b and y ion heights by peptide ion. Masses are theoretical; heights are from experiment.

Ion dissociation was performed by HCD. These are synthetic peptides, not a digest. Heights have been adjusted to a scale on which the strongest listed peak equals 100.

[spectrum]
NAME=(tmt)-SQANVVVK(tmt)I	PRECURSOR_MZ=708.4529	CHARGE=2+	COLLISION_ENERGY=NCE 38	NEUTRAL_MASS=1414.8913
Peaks
317.202	56 "b(1)"
445.261	60 "b(2)"
489.360	88 "y(2)"
516.298	45 "b(3)"
588.428	74 "y(3)"
630.341	89 "b(4)"
642.906	90 "b(8)²⁺"
687.497	66 "y(4)"
729.409	100 "b(5)"
786.565	20 "y(5)"
828.478	92 "b(6)"
900.608	26 "y(6)"
927.546	51 "b(7)"
971.645	24 "y(7)"
1099.704	14 "y(8)"

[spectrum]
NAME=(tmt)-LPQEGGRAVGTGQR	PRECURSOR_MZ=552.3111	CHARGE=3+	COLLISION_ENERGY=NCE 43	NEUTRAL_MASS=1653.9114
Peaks
175.119	92 "y(1)"
303.178	4 "y(2)"
343.254	100 "b(1)"
360.199	9 "y(3)"
422.741	2 "y(8)²⁺"
440.307	4 "b(2)"
451.252	2 "y(9)²⁺"
461.247	6 "y(4)"
479.762	45 "y(10)²⁺"
484.280	13 "b(7)²⁺"
518.268	40 "y(5)"
519.798	4 "b(8)²⁺"
544.284	5 "y(11)²⁺"
568.366	18 "b(3)"
597.843	8 "b(10)²⁺"
608.313	6 "y(12)²⁺"
617.337	17 "y(6)"
656.839	57 "y(13)²⁺"
676.878	6 "b(12)²⁺"
688.374	22 "y(7)"
697.408	10 "b(4)"
740.907	7 "b(13)²⁺"
754.430	2 "b(5)"
811.451	3 "b(6)"

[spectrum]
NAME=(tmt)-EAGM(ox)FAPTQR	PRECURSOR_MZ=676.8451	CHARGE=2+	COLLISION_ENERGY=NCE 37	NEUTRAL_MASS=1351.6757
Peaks
175.119	100 "y(1)"
303.178	18 "y(2)"
359.213	92 "b(1)"
404.225	4 "y(3)"
430.250	41 "b(2)"
487.271	39 "b(3)"
501.278	42 "y(4)"
572.315	30 "y(5)"
634.307	33 "b(4)"
719.383	36 "y(6)"
781.375	26 "b(5)"
852.412	34 "b(6)"
866.419	1 "y(7)"
923.440	4 "y(8)"
994.477	8 "y(9)"
1050.513	4 "b(8)"
1178.571	3 "b(9)"

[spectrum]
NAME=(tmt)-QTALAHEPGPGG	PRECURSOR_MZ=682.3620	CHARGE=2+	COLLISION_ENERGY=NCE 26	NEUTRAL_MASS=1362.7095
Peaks
230.114	13 "y(3)"
287.135	7 "y(4)"
358.229	2 "b(1)"
384.188	82 "y(5)"
426.250	2 "b(6)²⁺"
490.772	12 "b(7)²⁺"
513.230	6 "y(6)"
530.314	2 "b(3)"
539.298	7 "b(8)²⁺"
567.809	14 "b(9)²⁺"
616.335	2 "b(10)²⁺"
643.398	7 "b(4)"
644.846	5 "b(11)²⁺"
650.289	2 "y(7)"
714.435	15 "b(5)"
721.326	1 "y(8)"
851.494	21 "b(6)"
980.536	100 "b(7)"
1006.495	1 "y(11)"
1134.610	2 "b(9)"

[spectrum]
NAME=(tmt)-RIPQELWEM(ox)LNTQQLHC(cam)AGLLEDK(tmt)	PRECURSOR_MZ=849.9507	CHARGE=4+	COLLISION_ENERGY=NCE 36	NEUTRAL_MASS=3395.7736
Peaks
376.276	82 "y(1)"
386.271	9 "b(1)"
427.258	37 "b(5)²⁺"
483.800	28 "b(6)²⁺"
491.303	40 "y(2)"
499.355	9 "b(2)"
576.840	23 "b(7)²⁺"
620.345	56 "y(3)"
636.334	35 "y(9)²⁺"
641.361	48 "b(8)²⁺"
692.876	10 "y(10)²⁺"
714.879	31 "b(9)²⁺"
733.429	66 "y(4)"
755.067	17 "b(16)³⁺"
771.421	20 "b(10)²⁺"
808.410	14 "b(17)³⁺"
820.935	8 "y(12)²⁺"
828.443	100 "b(11)²⁺"
832.089	6 "b(18)³⁺"
846.513	26 "y(5)"
851.096	14 "b(19)³⁺"
871.459	14 "y(13)²⁺"
878.966	17 "b(12)²⁺"
903.535	79 "y(6)"
928.480	12 "y(14)²⁺"
942.996	19 "b(13)²⁺"
966.593	18 "b(6)"
974.572	76 "y(7)"
985.022	11 "y(15)²⁺"
1007.025	38 "b(14)²⁺"
1063.567	25 "b(15)²⁺"
1134.603	77 "y(8)"
1152.673	11 "b(7)"
1271.661	32 "y(9)"
1272.643	19 "y(19)²⁺"
1281.715	14 "b(8)"
1384.746	12 "y(10)"
1541.835	8 "b(10)"

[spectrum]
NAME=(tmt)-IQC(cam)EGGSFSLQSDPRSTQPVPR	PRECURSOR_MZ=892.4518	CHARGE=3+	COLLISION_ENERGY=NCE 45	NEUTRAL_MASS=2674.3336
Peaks
175.119	45 "y(1)"
272.172	41 "y(2)"
343.254	38 "b(1)"
371.240	3 "y(3)"
468.293	35 "y(4)"
470.770	4 "y(8)²⁺"
471.313	33 "b(2)"
519.296	100 "y(9)²⁺"
596.352	9 "y(5)"
631.344	15 "b(3)"
697.399	15 "y(6)"
760.386	18 "b(4)"
784.431	48 "y(7)"
817.408	12 "b(5)"
874.429	17 "b(6)"
961.461	25 "b(7)"
1037.585	13 "y(9)"
1108.529	8 "b(8)"
1195.562	8 "b(9)"
1638.763	4 "b(13)"

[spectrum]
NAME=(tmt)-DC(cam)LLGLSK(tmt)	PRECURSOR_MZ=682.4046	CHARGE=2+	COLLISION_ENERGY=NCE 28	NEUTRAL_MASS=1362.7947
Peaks
345.197	63 "b(1)"
376.276	43 "y(1)"
463.308	50 "y(2)"
505.228	35 "b(2)"
576.392	13 "y(3)"
618.312	53 "b(3)"
633.413	100 "y(4)"
731.396	66 "b(4)"
746.497	52 "y(5)"
788.417	21 "b(5)"
859.581	17 "y(6)"
901.501	26 "b(6)"
988.534	14 "b(7)"
1019.612	27 "y(7)"

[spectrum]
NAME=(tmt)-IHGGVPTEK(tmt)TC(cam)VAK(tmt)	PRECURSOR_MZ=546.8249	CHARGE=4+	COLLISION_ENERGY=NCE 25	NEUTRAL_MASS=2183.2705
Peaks
240.660	2 "b(2)²⁺"
269.171	2 "b(3)²⁺"
297.682	20 "b(4)²⁺"
347.216	43 "b(5)²⁺"
376.276	6 "y(1)"
395.742	1 "b(6)²⁺"
446.266	1 "b(7)²⁺"
447.313	15 "y(2)"
459.947	5 "b(9)³⁺"
480.313	4 "b(2)"
493.629	3 "b(10)³⁺"
497.958	100 "y(9)³⁺"
510.787	2 "b(8)²⁺"
546.973	95 "b(11)³⁺"
549.988	3 "y(11)³⁺"
568.995	2 "y(12)³⁺"
579.996	3 "b(12)³⁺"
582.862	5 "y(6)²⁺"
594.356	10 "b(4)"
603.675	1 "b(13)³⁺"
647.384	7 "y(7)²⁺"
689.416	2 "b(9)²⁺"
693.424	51 "b(5)"
697.908	12 "y(8)²⁺"
706.412	5 "y(4)"
739.940	2 "b(10)²⁺"
746.434	85 "y(9)²⁺"
807.460	4 "y(5)"

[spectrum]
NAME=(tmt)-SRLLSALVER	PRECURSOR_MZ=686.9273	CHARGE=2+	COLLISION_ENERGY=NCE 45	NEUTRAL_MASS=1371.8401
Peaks
175.119	100 "y(1)"
304.162	5 "y(2)"
317.202	5 "b(1)"
393.755	5 "b(5)²⁺"
403.230	4 "y(3)"
429.274	22 "b(6)²⁺"
473.303	7 "b(2)"
485.816	20 "b(7)²⁺"
535.350	5 "b(8)²⁺"
586.387	2 "b(3)"
587.351	4 "y(5)"
599.871	7 "b(9)²⁺"
674.383	7 "y(6)"
786.503	6 "b(5)"
787.467	7 "y(7)"
857.541	12 "b(6)"
900.551	8 "y(8)"
970.625	8 "b(7)"